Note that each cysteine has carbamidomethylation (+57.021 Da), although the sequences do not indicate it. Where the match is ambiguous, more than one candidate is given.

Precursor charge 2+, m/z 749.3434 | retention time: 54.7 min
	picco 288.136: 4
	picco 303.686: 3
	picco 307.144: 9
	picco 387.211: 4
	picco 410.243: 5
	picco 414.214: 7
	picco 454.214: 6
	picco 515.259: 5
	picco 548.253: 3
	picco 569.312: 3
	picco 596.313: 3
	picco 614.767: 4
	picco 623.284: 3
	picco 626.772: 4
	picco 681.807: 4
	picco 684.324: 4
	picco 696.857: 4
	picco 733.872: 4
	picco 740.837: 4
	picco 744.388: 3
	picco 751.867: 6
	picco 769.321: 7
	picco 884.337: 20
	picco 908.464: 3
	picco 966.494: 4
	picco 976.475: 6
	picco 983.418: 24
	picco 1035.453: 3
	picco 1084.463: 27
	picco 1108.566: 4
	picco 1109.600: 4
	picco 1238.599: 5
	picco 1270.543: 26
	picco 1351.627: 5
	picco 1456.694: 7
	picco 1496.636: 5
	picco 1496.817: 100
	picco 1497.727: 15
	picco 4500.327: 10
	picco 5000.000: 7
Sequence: GAVWTVDEGEFCK
P(correct): 0.99
Chemical formula: C66H96N16O22S; Precursor error: +7.8 ppm; Bonds covered: 6 of 12; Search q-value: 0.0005; Measured neutral mass: 1496.672 Da; Residues the ladder does not order: G1-V3, V6-D7, E8-E10, C12-K13
Fragment assignments:
m/z 307.144: y2
m/z 414.214: b4
m/z 454.214: y3
m/z 515.259: b5
m/z 626.772: y10-H2O(2+)
m/z 769.321: y6
m/z 983.418: y8
m/z 1084.463: y9
m/z 1270.543: y10

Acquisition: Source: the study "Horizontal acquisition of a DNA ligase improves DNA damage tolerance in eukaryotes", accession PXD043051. Taxon: Adineta vaga. Experimental condition: material: whole animal soluble protein extract. The protein sample was treated with trypsin for digestion. Acquisition was done on timsTOF Pro.